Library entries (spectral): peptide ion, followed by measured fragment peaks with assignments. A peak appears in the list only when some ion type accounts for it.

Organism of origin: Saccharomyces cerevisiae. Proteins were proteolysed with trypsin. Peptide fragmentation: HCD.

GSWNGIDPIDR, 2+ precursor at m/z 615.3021
145.06 (4) b2
159.09 (78) Imm-W
172.07 (6) int. NG
175.12 (29) y1
183.15 (5) int. PI-CO
211.15 (5) int. PI
301.13 (5) int. WN
313.13 (9) b3-H2O
500.28 (100) y4
502.21 (8) b5
598.27 (4) b6-NH3
728.40 (6) y6
785.42 (29) y7
882.44 (10) y8-NH3
899.46 (23) y8
Probability correct: 99%

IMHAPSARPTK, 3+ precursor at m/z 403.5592
104.05 (16) Imm-M
110.07 (85) Imm-H
129.10 (100) y1-H2O
130.09 (25) y1-NH3
147.11 (24) y1
217.14 (29) a2
322.19 (20) y9+++
340.15 (12) int. MHA
345.22 (8) y3
365.87 (10) y10+++
366.20 (11) y10+++ isotope
378.73 (18) y7++
382.19 (13) b3
572.36 (10) y5
659.39 (15) y6
756.44 (68) y7
827.48 (15) y8
Probability correct: 99%